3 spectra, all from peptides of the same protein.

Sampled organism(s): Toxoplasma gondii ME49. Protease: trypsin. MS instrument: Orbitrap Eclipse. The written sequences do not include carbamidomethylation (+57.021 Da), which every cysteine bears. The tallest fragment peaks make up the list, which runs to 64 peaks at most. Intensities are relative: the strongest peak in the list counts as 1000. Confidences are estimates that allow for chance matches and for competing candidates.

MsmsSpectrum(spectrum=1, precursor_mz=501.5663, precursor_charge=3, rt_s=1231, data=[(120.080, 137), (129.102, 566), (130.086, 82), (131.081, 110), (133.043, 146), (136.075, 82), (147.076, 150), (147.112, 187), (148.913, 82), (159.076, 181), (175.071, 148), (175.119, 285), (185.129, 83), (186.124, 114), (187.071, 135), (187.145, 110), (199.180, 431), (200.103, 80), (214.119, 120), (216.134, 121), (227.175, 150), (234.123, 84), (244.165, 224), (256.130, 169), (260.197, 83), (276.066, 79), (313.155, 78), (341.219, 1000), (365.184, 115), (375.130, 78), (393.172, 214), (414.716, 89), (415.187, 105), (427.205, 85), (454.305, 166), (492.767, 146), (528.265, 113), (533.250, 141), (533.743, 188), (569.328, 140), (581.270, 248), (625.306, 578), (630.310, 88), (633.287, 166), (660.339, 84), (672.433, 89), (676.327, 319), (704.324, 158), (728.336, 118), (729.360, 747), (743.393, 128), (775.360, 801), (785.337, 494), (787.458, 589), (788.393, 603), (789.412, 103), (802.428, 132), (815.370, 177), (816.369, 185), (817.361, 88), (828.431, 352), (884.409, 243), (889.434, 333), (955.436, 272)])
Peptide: ASNFQAVCPTHDR
Confidence in the match: 99%
Identified fragments:
ion	m/z
y1	175.119
y3	427.205
y5	625.306
y5^2	313.155
y6	785.337
y6^2	393.172
y7	884.409
y8	955.436
b2	159.076
y9-18^2	533.250
y9-17^2	533.743
a2	131.081
Imm-F	120.080
Imm-C(cam)	133.043
Apparently also in the isolation window: SSVCDIPPK (2+), giving y1 147.112, b2 175.071, y2 244.165, y3 341.219, y4 454.305, y5 569.328, y6 729.360, y7 828.431

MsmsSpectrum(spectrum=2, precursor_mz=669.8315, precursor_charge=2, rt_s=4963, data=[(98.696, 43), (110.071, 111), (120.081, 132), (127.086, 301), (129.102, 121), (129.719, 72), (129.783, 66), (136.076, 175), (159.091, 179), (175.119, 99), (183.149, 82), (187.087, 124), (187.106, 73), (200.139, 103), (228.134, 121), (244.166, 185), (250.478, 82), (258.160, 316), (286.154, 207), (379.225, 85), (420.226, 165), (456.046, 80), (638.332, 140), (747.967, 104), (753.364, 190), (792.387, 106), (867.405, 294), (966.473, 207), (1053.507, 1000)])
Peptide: VWSVNDFACLK
Confidence in the match: 99%
Identified fragments:
ion	m/z
y3	420.226
y5	638.332
y6	753.364
y7	867.405
y8	966.473
y9	1053.507
b2	286.154
y1-18	129.102
a2	258.160
int SV	187.106
Imm-F	120.081
Imm-W	159.091

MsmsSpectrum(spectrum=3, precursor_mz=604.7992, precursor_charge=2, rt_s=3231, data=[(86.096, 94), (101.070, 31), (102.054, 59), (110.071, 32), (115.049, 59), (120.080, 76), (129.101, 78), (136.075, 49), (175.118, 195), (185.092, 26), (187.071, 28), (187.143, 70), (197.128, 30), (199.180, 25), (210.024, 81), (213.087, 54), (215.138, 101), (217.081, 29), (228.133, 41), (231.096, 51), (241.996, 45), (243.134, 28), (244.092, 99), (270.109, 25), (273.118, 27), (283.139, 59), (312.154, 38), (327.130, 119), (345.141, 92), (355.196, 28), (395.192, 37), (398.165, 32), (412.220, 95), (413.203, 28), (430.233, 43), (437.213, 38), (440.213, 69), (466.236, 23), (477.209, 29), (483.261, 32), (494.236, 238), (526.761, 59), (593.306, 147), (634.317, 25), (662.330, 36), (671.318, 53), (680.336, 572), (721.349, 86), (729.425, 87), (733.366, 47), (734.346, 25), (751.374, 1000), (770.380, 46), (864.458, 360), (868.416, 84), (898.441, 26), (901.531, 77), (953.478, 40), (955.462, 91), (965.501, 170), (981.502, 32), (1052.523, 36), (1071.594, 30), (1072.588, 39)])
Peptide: GGETLASVGFDR
Confidence in the match: 99%
Identified fragments:
ion	m/z
y1	175.118
y3	437.213
y4	494.236
y5	593.306
y6	680.336
y7	751.374
y8	864.458
y9	965.501
y9^2	483.261
b2	115.049
b3	244.092
b4	345.141
y2-17	273.118
y4-17	477.209
y6-18	662.330
y7-18	733.366
y7-17	734.346
b4-18	327.130
b5-18	440.213
int GE	187.071
int TL-28	187.143
int TL-18	197.128
int ET-18	213.087
int TL	215.138
int ET	231.096
Imm-L/I	86.096
Imm-E	102.054
Imm-F	120.080

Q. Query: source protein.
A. WD domain, G-beta repeat-containing protein (TGME49_243540, S8F6Y9).

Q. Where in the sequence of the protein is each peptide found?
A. ASNFQAVCPTHDR (81-93), VWSVNDFACLK (643-653), GGETLASVGFDR (670-681).

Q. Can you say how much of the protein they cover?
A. Covered residues: 36/711 (5%).